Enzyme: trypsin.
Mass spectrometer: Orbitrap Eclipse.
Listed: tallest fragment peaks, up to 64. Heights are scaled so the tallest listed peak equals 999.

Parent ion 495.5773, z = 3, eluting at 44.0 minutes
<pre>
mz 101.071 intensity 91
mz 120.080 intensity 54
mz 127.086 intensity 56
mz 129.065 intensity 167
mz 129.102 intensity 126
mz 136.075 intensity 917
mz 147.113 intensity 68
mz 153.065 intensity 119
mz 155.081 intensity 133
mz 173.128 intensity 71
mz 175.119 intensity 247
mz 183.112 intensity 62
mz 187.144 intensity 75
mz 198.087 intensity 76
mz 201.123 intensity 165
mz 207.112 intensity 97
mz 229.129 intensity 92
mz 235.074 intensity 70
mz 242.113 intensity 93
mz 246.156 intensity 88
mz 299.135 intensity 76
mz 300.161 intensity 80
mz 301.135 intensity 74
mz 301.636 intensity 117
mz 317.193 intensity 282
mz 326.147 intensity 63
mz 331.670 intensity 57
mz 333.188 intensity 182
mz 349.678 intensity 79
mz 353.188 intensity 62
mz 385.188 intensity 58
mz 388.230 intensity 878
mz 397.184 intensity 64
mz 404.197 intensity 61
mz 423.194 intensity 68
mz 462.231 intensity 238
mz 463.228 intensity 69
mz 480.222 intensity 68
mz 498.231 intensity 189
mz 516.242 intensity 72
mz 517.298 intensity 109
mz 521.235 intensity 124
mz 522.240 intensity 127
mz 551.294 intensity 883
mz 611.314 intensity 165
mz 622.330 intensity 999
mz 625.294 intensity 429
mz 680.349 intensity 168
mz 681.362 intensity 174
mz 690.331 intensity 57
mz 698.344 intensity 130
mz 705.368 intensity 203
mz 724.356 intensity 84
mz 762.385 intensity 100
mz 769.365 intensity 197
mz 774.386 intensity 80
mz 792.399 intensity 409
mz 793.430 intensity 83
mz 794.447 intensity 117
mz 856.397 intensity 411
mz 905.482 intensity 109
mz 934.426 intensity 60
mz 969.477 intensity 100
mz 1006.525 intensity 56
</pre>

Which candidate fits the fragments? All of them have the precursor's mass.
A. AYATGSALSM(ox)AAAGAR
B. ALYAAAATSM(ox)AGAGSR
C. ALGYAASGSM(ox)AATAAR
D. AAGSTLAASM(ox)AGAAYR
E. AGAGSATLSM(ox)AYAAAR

E. b and y ions matched: 2 for A, 2 for B, 3 for C, 1 for D and 13 for E.

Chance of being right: 0.99
Annotation: 175.119 (y1); 246.156 (y2); 317.193 (y3); 388.230 (y4); 551.294 (y5); 622.330 (y6); 769.365 (y7); 385.188 (y7++); 856.397 (y8); 969.477 (y9); 129.065 (b2); 516.242 (b7); 934.426 (b11); 229.129 (y2-NH3); 705.368 (y7-CH4SO); 353.188 (y7-CH4SO++); 792.399 (y8-CH4SO); 905.482 (y9-CH4SO); 1006.525 (y10-CH4SO); 326.147 (b5-H2O); 397.184 (b6-H2O); 498.231 (b7-H2O); 611.314 (b8-H2O); 698.344 (b9-H2O); 101.071 (a2); 173.128 (int LS-CO); 183.112 (int LS-H2O); 201.123 (int LS); 235.074 (int SM(ox)); 136.075 (Imm-Y)